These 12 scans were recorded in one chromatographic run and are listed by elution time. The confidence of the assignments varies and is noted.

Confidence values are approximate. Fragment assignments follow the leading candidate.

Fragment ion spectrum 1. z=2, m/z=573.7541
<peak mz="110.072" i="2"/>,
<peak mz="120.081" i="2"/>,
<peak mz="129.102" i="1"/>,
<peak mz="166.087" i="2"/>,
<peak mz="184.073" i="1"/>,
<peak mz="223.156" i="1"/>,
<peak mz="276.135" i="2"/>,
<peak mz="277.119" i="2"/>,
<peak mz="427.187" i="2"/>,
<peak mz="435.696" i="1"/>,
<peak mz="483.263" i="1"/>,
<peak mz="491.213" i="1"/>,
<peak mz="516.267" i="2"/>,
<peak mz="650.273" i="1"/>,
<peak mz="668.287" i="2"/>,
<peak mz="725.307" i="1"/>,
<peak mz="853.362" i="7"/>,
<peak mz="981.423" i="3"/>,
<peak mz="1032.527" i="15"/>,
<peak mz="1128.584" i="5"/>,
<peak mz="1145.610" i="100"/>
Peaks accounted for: 166.087: y1; 668.287: b6; 725.307: b7; 853.362: b8; 427.187: b8²⁺; 981.423: b9; 491.213: b9²⁺; 276.135: y2-H2O; 277.119: y2-NH3; 650.273: b6-H2O; 110.072: Imm-H; 120.081: Imm-F
Likeliest peptide: SPMHSQGQQF
Assignment confidence: strong, 90%
PTMs: none
Organism: Homo sapiens
Observed mass: 1145.494 Da

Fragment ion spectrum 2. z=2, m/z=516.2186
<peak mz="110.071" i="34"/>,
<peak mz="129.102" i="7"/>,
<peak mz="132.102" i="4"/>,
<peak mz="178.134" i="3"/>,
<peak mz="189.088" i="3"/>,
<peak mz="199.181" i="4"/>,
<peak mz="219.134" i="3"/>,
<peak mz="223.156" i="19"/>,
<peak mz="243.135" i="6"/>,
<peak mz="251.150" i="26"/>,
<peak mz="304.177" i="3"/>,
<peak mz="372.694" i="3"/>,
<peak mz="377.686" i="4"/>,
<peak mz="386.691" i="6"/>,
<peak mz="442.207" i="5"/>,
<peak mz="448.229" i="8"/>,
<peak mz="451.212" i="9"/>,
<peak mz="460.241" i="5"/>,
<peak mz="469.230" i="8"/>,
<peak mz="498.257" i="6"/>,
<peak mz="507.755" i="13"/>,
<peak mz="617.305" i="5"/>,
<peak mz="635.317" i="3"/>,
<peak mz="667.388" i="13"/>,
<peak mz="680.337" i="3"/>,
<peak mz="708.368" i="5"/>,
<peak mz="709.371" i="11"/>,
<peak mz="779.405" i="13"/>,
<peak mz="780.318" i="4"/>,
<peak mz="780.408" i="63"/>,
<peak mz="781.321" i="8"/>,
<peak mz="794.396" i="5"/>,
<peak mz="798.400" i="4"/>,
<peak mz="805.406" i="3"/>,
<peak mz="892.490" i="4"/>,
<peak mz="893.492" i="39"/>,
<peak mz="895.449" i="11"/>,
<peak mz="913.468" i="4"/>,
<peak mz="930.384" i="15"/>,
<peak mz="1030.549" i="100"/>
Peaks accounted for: 930.384: y8; 110.071: Imm-H
Likeliest peptide: TPQMHGTEM
Assignment confidence: weak, 60%
Observed mass: 1030.423 Da

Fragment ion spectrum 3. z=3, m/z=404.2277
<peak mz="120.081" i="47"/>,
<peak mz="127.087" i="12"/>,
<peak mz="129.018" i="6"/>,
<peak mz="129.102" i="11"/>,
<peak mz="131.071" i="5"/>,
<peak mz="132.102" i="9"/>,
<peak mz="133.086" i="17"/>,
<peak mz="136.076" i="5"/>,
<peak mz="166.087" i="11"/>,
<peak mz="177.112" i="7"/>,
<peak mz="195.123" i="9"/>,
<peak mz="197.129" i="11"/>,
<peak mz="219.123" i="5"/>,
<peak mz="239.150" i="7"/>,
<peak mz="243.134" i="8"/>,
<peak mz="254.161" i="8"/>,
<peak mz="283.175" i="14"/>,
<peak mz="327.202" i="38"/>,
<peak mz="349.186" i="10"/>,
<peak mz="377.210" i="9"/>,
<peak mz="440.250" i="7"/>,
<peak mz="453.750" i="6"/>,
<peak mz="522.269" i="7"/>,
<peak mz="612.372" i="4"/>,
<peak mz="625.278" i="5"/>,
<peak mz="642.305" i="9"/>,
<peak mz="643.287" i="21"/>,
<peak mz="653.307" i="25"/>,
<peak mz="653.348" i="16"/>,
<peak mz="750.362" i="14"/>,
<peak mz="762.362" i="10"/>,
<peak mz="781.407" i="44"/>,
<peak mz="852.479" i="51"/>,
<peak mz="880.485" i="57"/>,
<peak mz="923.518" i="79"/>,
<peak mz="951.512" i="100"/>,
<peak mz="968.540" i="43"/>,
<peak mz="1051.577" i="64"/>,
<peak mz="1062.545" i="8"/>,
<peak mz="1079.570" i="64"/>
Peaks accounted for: 132.102: y1; 254.161: b2; 653.348: b5; 781.407: b6; 951.512: b8; 1079.570: b9; 243.134: y2-NH3; 1062.545: b9-NH3; 923.518: a8; 1051.577: a9
Likeliest peptide: RPNERQVAQL
Assignment confidence: very strong, 98%
PTMs: none
Organism: Homo sapiens
Observed mass: 1209.661 Da

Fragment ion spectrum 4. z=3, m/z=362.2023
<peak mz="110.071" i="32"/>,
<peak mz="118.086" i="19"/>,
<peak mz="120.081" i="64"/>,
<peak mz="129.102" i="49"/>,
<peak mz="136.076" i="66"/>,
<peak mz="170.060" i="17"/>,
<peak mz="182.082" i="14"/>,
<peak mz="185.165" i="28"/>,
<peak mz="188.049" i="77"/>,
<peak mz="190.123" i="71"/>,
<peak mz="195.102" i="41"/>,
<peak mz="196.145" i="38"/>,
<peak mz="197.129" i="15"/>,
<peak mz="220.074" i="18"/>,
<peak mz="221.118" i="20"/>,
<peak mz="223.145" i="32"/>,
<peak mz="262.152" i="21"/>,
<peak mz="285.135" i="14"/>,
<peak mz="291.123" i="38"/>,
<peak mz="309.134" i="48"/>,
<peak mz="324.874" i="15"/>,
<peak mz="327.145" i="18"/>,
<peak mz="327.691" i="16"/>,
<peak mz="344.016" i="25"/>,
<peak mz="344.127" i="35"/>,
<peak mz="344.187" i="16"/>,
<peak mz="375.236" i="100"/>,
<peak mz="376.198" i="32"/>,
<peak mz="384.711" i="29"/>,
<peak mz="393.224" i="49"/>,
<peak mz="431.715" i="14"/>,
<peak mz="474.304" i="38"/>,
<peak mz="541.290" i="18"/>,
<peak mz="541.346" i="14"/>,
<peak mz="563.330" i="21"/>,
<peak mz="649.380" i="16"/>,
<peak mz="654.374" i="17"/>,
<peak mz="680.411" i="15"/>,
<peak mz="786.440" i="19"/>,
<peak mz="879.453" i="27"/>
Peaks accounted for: 118.086: y1; 541.290: b4; 654.374: b5; 327.691: b5²⁺; 384.711: b6²⁺; 120.081: b2-H2O²⁺; 376.198: b6-NH3²⁺; 879.453: b7-NH3; 110.071: Imm-H
Likeliest peptide: KQHFINQAV
Assignment confidence: very strong, 98%
PTMs: none
Organism: Homo sapiens
Observed mass: 1083.585 Da

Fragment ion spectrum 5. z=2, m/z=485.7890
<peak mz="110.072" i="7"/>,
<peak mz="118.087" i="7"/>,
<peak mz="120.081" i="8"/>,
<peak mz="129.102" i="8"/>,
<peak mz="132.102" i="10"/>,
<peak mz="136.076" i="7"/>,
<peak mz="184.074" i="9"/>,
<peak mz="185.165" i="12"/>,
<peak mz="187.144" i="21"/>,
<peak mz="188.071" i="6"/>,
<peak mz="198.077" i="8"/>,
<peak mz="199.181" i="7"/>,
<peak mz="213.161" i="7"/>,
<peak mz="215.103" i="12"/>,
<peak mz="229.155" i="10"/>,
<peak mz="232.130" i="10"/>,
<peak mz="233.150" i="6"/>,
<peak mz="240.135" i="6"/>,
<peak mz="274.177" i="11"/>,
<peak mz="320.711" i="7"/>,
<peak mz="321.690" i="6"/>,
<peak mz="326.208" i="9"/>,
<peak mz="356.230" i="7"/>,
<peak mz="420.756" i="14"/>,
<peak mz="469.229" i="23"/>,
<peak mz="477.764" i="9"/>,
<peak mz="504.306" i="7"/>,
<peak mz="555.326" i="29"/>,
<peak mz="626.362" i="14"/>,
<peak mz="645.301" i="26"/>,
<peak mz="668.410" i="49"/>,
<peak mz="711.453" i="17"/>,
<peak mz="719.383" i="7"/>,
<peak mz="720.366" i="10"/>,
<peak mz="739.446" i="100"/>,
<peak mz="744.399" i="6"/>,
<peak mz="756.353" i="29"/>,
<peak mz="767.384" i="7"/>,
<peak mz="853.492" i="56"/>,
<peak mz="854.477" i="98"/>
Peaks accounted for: 118.087: y1; 232.130: y2; 744.399: y7; 555.326: b5; 668.410: b6; 739.446: b7; 853.492: b8; 215.103: y2-NH3; 199.181: a2; 711.453: a7
Likeliest peptide: IIRGDLANV
Assignment confidence: very strong, 99%
PTMs: none
Organism: Homo sapiens
Observed mass: 969.563 Da

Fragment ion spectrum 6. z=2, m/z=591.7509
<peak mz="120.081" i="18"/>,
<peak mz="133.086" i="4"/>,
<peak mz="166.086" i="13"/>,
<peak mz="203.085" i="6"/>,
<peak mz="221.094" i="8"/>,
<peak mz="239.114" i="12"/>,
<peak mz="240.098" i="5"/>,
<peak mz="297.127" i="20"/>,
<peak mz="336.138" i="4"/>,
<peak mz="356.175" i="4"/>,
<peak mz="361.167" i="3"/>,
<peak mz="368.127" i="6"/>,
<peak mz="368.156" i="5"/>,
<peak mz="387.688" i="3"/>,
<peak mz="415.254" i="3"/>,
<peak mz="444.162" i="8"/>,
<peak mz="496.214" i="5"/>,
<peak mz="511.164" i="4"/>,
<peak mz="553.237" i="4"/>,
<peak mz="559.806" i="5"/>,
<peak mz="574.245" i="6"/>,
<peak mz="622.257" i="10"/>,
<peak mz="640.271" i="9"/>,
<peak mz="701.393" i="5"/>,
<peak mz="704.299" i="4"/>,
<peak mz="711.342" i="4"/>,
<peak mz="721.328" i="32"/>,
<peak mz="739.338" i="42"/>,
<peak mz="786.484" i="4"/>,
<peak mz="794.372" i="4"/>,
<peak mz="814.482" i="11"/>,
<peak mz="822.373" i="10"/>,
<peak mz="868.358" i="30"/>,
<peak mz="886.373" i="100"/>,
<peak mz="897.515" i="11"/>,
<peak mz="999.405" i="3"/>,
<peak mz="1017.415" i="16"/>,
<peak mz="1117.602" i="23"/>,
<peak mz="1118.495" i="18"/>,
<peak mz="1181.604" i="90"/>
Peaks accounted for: 166.086: y1; 297.127: y2; 444.162: y3; 239.114: b2; 368.156: b3; 496.214: b4; 553.237: b5; 640.271: b6; 739.338: b7; 886.373: b8; 1017.415: b9; 622.257: b6-H2O; 721.328: b7-H2O; 361.167: b7-H2O²⁺; 822.373: b8-CH4SO; 868.358: b8-H2O; 999.405: b9-H2O; 711.342: a7; 120.081: Imm-F
Likeliest peptide: THEQGSVM(+15.99)MF
Assignment confidence: very strong, 99%
PTMs: oxidation on M8
Organism: Homo sapiens
Observed mass: 1181.487 Da

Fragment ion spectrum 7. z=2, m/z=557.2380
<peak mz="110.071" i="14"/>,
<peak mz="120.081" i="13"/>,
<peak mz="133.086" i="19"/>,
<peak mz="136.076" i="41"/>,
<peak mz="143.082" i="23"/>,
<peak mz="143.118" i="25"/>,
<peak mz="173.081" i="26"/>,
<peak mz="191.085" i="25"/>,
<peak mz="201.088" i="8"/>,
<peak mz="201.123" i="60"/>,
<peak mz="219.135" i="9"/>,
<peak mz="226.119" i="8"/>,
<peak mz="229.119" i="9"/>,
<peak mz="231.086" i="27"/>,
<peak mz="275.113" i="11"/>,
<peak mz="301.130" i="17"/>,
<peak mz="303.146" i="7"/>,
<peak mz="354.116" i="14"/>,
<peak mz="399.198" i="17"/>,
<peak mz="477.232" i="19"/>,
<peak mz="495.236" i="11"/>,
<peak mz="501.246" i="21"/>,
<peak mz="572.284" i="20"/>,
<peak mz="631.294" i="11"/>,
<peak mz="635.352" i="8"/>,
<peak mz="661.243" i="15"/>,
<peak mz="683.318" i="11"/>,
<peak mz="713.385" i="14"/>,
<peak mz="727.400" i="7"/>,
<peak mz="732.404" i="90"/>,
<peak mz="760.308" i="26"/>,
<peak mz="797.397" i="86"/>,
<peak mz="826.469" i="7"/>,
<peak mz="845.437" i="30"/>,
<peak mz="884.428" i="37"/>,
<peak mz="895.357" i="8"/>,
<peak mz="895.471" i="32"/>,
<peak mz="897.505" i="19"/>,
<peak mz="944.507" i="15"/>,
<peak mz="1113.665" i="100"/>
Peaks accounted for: 219.135: y2; 301.130: b2; 895.357: b7; 201.123: y2-H2O; 110.071: Imm-H; 136.076: Imm-Y
Likeliest peptide: YHMYNADSI
Assignment confidence: moderate, 80%
Observed mass: 1112.461 Da
Another precursor seems to contribute: GLVDEKALAQA/2 at m/z 557.81, with 713.385: b7; 826.469: b8; 845.437: y8; 897.505: b9; 944.507: y9

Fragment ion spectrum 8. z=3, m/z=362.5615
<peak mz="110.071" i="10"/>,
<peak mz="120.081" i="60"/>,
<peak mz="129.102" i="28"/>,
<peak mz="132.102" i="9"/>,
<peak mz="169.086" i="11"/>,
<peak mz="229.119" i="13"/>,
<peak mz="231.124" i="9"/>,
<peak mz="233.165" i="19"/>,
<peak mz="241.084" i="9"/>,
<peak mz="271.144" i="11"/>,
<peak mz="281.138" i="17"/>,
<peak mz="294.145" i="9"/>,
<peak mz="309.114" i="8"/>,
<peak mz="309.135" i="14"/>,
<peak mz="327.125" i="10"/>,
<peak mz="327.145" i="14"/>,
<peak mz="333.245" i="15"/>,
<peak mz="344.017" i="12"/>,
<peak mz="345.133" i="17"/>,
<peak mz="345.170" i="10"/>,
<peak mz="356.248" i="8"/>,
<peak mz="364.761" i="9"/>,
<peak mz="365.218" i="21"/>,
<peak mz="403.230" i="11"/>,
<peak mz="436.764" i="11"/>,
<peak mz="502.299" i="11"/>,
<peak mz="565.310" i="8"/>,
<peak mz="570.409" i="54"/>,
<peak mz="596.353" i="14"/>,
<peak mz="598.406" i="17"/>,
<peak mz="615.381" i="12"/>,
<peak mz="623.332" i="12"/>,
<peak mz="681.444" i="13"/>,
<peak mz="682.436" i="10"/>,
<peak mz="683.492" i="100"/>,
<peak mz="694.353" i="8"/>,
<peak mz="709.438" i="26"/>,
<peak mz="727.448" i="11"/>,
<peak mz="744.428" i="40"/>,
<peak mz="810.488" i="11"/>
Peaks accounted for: 598.406: b5; 356.248: b6²⁺; 229.119: y2-NH3; 570.409: a5
Likeliest peptide: ILRSKLEQV
Assignment confidence: moderate, 75%
Lower-ranked matches: KKIKNDLNL [very weak, 10%]
The evidence is split between these peptides.
Observed mass: 1084.663 Da

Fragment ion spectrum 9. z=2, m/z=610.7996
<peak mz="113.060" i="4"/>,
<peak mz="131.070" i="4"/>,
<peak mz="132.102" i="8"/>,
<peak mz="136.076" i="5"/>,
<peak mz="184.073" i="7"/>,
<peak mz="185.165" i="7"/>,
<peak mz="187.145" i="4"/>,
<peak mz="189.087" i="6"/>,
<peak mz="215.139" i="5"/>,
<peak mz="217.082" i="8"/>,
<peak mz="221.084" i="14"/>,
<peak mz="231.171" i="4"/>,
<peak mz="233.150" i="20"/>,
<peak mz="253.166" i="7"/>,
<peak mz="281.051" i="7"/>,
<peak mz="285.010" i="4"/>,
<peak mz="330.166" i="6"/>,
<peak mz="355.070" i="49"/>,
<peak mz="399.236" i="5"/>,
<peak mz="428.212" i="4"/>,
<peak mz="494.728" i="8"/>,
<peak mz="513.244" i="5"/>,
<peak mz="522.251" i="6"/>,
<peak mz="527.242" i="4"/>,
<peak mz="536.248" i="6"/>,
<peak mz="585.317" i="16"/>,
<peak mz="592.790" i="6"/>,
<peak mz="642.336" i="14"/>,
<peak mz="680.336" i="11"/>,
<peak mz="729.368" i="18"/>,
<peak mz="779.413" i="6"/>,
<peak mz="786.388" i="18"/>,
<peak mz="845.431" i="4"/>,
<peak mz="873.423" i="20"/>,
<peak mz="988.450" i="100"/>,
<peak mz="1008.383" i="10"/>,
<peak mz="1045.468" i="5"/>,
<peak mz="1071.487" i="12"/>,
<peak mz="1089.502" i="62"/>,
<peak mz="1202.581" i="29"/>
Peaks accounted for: 132.102: y1; 233.150: y2; 399.236: b3; 585.317: b4; 642.336: b5; 729.368: b6; 786.388: b7; 873.423: b8; 988.450: b9; 494.728: b9²⁺; 1089.502: b10; 215.139: y2-H2O; 330.166: y3-H2O; 253.166: b2-NH3; 428.212: b8-H2O²⁺; 1071.487: b10-H2O; 536.248: b10-H2O²⁺; 845.431: a8; 189.087: internal DT-CO; 217.082: internal DT
Likeliest peptide: IREWGSGSDTL
Assignment confidence: very strong, 99%
PTMs: none
Organism: Homo sapiens
Observed mass: 1219.585 Da

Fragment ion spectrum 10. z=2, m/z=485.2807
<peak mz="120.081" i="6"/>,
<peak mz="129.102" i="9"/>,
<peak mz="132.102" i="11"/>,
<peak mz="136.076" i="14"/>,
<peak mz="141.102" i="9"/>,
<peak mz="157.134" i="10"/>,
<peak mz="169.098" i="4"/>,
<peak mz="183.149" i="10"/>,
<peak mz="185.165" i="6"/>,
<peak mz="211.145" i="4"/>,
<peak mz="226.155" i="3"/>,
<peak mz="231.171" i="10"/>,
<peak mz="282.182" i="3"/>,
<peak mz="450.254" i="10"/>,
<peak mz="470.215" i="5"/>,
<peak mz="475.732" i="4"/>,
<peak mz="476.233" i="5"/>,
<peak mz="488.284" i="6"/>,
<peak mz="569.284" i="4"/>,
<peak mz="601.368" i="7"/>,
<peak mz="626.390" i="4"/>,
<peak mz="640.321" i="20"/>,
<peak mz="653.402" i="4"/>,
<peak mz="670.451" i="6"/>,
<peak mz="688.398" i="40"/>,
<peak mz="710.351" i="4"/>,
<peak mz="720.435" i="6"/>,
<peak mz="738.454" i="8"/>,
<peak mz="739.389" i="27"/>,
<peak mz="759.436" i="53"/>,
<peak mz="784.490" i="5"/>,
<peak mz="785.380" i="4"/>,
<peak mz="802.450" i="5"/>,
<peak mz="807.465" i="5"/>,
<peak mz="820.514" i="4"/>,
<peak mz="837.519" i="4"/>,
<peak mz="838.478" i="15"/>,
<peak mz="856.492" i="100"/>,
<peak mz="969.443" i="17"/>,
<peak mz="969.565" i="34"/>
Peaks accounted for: 132.102: y1; 231.171: y2; 470.215: b4; 569.284: b5; 640.321: b6; 739.389: b7; 120.081: Imm-F
Likeliest peptide: FHNAVAVVI
Assignment confidence: very strong, 99%
PTMs: none
Organism: Homo sapiens
Observed mass: 968.547 Da
Another precursor seems to contribute: LPASLERAL/2 at m/z 485.29, with 211.145: b2; 282.182: b3; 488.284: y4; 601.368: y5; 688.398: y6; 759.436: y7; 838.478: b8; 856.492: y8

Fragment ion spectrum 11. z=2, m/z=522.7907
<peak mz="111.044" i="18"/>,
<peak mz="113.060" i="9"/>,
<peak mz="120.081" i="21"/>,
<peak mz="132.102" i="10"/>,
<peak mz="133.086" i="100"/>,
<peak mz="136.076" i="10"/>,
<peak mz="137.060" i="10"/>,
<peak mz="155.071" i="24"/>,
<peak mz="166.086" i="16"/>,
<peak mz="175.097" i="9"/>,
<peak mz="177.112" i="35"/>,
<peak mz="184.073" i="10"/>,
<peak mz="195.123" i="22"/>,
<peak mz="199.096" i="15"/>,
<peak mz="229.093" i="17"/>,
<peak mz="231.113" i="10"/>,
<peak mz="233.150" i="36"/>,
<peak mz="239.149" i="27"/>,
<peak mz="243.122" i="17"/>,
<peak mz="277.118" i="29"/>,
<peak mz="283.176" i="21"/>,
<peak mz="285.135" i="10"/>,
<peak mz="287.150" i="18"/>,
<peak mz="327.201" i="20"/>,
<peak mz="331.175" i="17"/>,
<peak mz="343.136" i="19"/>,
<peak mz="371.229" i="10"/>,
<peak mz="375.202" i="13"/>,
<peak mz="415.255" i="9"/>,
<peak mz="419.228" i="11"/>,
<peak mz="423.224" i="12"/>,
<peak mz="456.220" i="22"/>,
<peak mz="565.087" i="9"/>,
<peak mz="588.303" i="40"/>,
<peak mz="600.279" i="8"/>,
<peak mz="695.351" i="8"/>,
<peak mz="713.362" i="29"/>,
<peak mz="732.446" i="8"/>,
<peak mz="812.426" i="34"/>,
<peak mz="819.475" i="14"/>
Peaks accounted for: 132.102: y1; 233.150: y2; 285.135: b2; 600.279: b5; 713.362: b6; 812.426: b7; 695.351: b6-H2O; 120.081: Imm-F
Likeliest peptide: FHSVELVTL
Assignment confidence: very strong, 99%
PTMs: none
Organism: Homo sapiens
Observed mass: 1043.567 Da

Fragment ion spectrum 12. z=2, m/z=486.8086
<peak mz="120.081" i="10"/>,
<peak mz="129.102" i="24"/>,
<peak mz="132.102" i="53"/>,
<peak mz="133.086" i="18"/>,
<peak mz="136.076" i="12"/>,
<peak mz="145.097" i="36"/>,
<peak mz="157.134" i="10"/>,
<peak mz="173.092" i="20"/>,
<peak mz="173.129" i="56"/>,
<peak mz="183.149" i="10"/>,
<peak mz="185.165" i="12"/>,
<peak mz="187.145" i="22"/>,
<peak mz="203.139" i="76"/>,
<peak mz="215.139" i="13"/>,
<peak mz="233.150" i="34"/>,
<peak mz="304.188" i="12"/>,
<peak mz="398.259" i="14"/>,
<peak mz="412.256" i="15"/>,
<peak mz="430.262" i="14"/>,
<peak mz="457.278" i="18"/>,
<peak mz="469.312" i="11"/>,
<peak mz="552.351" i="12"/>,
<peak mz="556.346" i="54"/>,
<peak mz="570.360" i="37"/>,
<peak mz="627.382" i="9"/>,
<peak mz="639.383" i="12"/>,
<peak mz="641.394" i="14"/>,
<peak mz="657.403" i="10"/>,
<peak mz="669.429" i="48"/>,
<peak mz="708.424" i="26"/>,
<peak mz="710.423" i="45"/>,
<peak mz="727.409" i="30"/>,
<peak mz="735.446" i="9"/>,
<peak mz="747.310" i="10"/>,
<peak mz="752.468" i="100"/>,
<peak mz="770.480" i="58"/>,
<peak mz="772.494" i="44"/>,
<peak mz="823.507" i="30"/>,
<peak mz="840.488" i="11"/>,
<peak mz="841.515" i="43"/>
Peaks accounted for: 132.102: y1; 203.139: y2; 304.188: y3; 772.494: y7; 457.278: b4; 556.346: b5; 669.429: b6; 770.480: b7; 841.515: b8; 752.468: b7-H2O; 823.507: b8-H2O; 412.256: b8-H2O²⁺; 173.129: a2; 145.097: internal TA-CO; 173.092: internal TA; 187.145: internal LT-CO; 215.139: internal LT; 469.312: internal LKQV
Likeliest peptide: SLKQVLTAL
Assignment confidence: strong, 85%
Lower-ranked matches: SINKLLTAL [very weak, 10%]
The evidence is split between these peptides.
PTMs: none
Organism: Homo sapiens
Observed mass: 971.603 Da

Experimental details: Organism: Homo sapiens. Recorded for this sample: material: primary tumor tissue (colon); clinical group: colorectal adenocarcinoma; extract: HLA class I peptides (W6/32 immunoprecipitation). Enzyme: none (no digestion step). What were the spectra measured on? Orbitrap Ascend.